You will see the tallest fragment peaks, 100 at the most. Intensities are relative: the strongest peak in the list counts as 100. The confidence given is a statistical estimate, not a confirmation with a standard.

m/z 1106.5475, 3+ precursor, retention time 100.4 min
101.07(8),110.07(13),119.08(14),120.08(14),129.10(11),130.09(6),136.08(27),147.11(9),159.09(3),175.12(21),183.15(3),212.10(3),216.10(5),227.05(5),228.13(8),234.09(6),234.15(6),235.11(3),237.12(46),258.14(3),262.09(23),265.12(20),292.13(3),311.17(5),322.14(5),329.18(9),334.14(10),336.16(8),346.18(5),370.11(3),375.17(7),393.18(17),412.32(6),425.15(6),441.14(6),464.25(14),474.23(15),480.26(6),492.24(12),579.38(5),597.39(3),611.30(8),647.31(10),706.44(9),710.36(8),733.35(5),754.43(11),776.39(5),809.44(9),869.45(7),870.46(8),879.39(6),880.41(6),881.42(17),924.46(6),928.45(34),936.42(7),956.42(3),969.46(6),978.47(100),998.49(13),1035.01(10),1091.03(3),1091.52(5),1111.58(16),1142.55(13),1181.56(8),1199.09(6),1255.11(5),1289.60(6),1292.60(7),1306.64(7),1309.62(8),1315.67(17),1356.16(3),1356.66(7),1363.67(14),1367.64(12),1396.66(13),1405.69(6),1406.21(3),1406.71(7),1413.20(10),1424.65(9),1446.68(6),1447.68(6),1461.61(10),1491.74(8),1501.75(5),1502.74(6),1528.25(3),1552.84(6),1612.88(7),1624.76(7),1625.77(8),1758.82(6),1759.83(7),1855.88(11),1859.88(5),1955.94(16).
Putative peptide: TYAGVVNSQLSQLPPHSIDQGAEDVVMAFSR selected as M+1 [90%]
PTMs: none; Elemental formula: C144H226N40O48S; Theoretical neutral mass: 3315.6194 Da; Matched intensity: 56%; Cleavages seen: 22 of 30; Source protein: Beta-catenin-interacting protein 1 (CTNNBIP1, Q9NSA3); Taxon: Homo sapiens; Measured neutral mass: 3316.621 Da (M+1 peak); Stretches of unproven order: T1-Y2, S8-Q9, S11-Q12, S17-I18, G21-E23, A28-F29
Fragment assignments:
- Imm-Q, 101.07
- Imm-H, 110.07
- Imm-F, 120.08
- Imm-Y, 136.08
- y1+, 175.12
- SQ internal, 216.10
- AGV internal, 228.13
- YA internal, 235.11
- a2+, 237.12
- b2+, 265.12
- YAG internal, 292.13
- SQL-H2O internal, 311.17
- SQL internal, 329.18
- b3+, 336.16
- b4-H2O+, 375.17
- b4+, 393.18
- a5+, 464.25
- b5-H2O+, 474.23
- y4+, 480.26
- b5+, 492.24
- y5+, 611.30
- PPHSID internal, 647.31
- y6+, 710.36
- y7+, 809.44
- y16++, 881.42
- y8+, 924.46
- y18-H2O++, 969.46
- y18++, 978.47
- y19++, 1035.01
- y21++, 1142.55
- y11+, 1181.56
- y22++, 1199.09
- y12-NH3+, 1292.60
- y24++, 1306.64
- y12+, 1309.62
- y25++, 1363.67
- y26++, 1413.20
- y13+, 1424.65
- b29++, 1528.25
- y15+, 1624.76
- y15+ iso1, 1625.77
- y18+, 1955.94

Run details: Organism of origin: Homo sapiens. Sample details: material: bladder tissue; method: LC-MS/MS, Q Exactive HF. Digestion: trypsin. Acquired with HCD fragmentation.